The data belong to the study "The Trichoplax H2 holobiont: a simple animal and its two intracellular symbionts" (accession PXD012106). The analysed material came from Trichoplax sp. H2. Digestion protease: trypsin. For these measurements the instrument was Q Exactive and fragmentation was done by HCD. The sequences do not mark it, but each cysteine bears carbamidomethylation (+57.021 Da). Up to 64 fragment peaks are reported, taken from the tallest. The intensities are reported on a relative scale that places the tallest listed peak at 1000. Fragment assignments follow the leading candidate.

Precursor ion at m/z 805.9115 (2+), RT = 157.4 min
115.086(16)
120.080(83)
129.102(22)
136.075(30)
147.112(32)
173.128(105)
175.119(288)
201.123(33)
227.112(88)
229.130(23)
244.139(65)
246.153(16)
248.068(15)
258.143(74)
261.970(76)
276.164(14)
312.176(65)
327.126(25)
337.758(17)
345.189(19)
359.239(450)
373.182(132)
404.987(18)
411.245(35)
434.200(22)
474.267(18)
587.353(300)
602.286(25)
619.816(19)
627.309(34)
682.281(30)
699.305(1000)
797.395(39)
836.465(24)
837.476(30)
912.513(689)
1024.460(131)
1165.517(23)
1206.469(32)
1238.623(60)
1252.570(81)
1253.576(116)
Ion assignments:
  175.119 y1 +R
  246.153 y2 +A
  359.239 y3 +L
  474.267 y4 +D
  587.353 y5 +I
  912.513 y8 +PID
  1238.623 y11 +PND
  619.816 y11^2
  244.139 b2 +SR
  373.182 b3 +E
  699.305 b6 +PND
  1024.460 b9 +PID
  1252.570 b11 +ID
  229.130 y2-17
  227.112 b2-17
  682.281 b6-17
  345.189 a3
  797.395 precursor-17^2
  327.126 int(PND)
  1253.576 b11 M+1
Top candidate: SREPNDPIDIDLAR (99%)
Mods: none
Formula: C67H111N21O25
Mass error: +1.5 ppm
Explained intensity: 81%
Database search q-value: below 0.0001
Order not fixed by the main ion series: S1-R2, P4-D6, P7-D9